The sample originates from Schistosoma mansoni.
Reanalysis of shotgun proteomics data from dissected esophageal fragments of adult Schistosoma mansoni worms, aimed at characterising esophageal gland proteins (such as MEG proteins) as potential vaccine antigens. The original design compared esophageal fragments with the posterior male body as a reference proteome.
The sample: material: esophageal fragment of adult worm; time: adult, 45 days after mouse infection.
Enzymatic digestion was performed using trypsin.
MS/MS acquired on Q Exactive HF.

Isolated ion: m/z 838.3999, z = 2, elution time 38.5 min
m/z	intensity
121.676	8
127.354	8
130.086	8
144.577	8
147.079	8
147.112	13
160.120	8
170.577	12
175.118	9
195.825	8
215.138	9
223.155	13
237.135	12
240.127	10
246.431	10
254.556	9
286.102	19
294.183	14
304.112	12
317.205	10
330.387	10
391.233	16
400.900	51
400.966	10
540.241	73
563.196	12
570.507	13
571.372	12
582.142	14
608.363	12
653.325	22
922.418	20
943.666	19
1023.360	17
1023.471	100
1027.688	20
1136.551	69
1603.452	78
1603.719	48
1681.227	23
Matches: {"STDVHITSSNENPFK": "99%"}
Mods: none
Elemental formula: C71H110N20O27
Precursor error: +0.2 ppm
Intensity explained: 46%
Measured neutral mass: 1674.785 Da
Cleavage: one end was not made by the enzyme
Residues the ladder does not order: S1-D3, V4-H5, S8-N12
Peaks accounted for:
1023.47 y9+
540.24 b5+
1136.55 y10+
653.33 b6+
922.42 y8+
286.10 b3-H2O+
391.23 y3+
294.18 y2+
147.11 y1+
237.14 internal VH
304.11 b3+
215.14 internal IT
130.09 y1-NH3+